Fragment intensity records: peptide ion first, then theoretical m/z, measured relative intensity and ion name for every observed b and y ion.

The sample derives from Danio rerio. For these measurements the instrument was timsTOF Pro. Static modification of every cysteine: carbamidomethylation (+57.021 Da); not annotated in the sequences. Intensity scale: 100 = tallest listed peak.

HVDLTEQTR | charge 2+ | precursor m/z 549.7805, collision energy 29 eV
237.135 → 29 <b2>
352.162 → 43 <b3>
465.246 → 20 <b4>
533.268 → 78 <y4>
634.315 → 34 <y5>
695.336 → 44 <b6>
747.400 → 51 <y6>
823.394 → 53 <b7>
862.427 → 100 <y7>
961.495 → 42 <y8>

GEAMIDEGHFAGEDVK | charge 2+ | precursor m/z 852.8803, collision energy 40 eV
258.108 → 100 <b3>
361.208 → 70 <y3>
389.149 → 54 <b4>
502.233 → 41 <b5>
547.272 → 75 <y5>
617.260 → 59 <b6>
618.309 → 88 <y6>
746.303 → 21 <b7>
765.378 → 16 <y7>
902.437 → 34 <y8>
940.383 → 23 <b9>
959.458 → 70 <y9>
1087.451 → 16 <b10>
1088.501 → 20 <y10>
1158.488 → 41 <b11>
1203.528 → 16 <y11>
1316.612 → 20 <y12>

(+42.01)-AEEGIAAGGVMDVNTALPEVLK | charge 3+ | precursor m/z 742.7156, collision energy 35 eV
243.098 → 18 <b2>
260.197 → 12 <y2>
293.184 → 27 <y5++>
349.726 → 15 <y6++>
359.265 → 15 <y3>
372.140 → 50 <b3>
385.245 → 18 <y7++>
429.162 → 46 <b4>
435.768 → 19 <y8++>
488.308 → 19 <y4>
492.790 → 17 <y9++>
542.246 → 59 <b5>
585.361 → 100 <y5>
613.283 → 56 <b6>
665.358 → 12 <y12++>
684.320 → 7 <b7>
698.445 → 26 <y6>
741.341 → 18 <b8>
743.403 → 3 <y14++>
769.482 → 28 <y7>
771.913 → 7 <y15++>
798.363 → 12 <b9>
807.432 → 8 <y16++>
842.951 → 3 <y17++>
870.529 → 44 <y8>
897.431 → 7 <b10>
899.493 → 15 <y18++>
928.003 → 27 <y19++>
984.572 → 31 <y9>
1083.641 → 17 <y10>
1143.499 → 9 <b12>
1198.668 → 6 <y11>
1329.708 → 3 <y12>
1428.777 → 3 <y13>
1528.695 → 3 <b16>
1613.857 → 6 <y16>